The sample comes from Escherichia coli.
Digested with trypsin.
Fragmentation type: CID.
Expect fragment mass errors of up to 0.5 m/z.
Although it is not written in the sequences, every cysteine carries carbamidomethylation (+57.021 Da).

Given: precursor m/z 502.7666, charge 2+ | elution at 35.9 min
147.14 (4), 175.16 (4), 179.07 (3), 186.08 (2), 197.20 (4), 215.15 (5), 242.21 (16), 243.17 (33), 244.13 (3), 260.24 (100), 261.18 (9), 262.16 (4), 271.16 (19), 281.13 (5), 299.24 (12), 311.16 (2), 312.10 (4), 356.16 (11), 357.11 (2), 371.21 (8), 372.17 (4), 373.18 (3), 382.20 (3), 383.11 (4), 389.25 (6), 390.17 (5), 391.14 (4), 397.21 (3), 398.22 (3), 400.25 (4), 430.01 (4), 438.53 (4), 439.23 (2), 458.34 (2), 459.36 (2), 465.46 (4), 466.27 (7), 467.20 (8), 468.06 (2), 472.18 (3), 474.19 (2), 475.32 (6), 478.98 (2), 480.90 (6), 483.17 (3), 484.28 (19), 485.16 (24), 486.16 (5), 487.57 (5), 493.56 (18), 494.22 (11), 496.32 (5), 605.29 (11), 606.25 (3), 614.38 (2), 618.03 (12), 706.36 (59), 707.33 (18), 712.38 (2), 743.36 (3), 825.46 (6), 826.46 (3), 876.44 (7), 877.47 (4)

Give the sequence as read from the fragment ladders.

The neutral mass is 1003.519 Da for the 2+ precursor at m/z 502.7666.

y ladder as read from the C-terminus, with water plus a proton (19.018) as the base:
y1 147.14: +128.12 = K/Q
y? 605.29: +458.15 = a gap of unknown composition
y? 706.36: +101.07 = T
y? 876.44: +170.08 = a gap that fits A + V, or G + L/I (order open)
Last y ion to whole peptide (MH+): 128.09 = a gap that fits K/Q, or A + G (order open)

For the b series, read from the N-terminus and start from a proton (1.007):
b? 186.08: +185.07 = a gap that fits A + N, or G + K/Q (order open)
b? 299.24: +113.16 = L/I
b? 400.25: +101.01 = T
b? 614.38: +214.13 = a gap that fits D + V, or L/I + T (order open)
b? 743.36: +128.98 = E
From the final b ion to the whole peptide (MH+ minus water): 243.16 = a gap that fits D + K/Q, or E + N, or G + W, or R + S (order open)

b 186.08 plus y 876.44 differs from the neutral mass plus two protons by 56.99 = G
b 743.36 plus y 147.14 differs from the neutral mass plus two protons by 115.03 = D

Combined: <gap 128.09>GLT<gap 214.13>ED(K/Q). These steps give only the mass of each gap. Mass does not tell L from I, so L stands for either.

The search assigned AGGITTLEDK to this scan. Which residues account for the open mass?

AG accounts for the 128.09 gap (calc. 128.059).
TL accounts for the 214.13 gap (calc. 214.132).
The peptide's calculated mass is 1003.519 Da.

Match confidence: secure, 99%
Annotation: y1 = 147.14 | b3 = 186.08 | a4 = 271.16 | b4-H2O = 281.13 | b4 = 299.24 | b5-H2O = 382.20 | b5 = 400.25 | b6-H2O = 483.17 | prec-H2O++ = 493.56 | y5 = 605.29 | y5 isotope = 606.25 | b7 = 614.38 | y6 = 706.36 | y6 isotope = 707.33 | b8 = 743.36 | y8 = 876.44 | y8 isotope = 877.47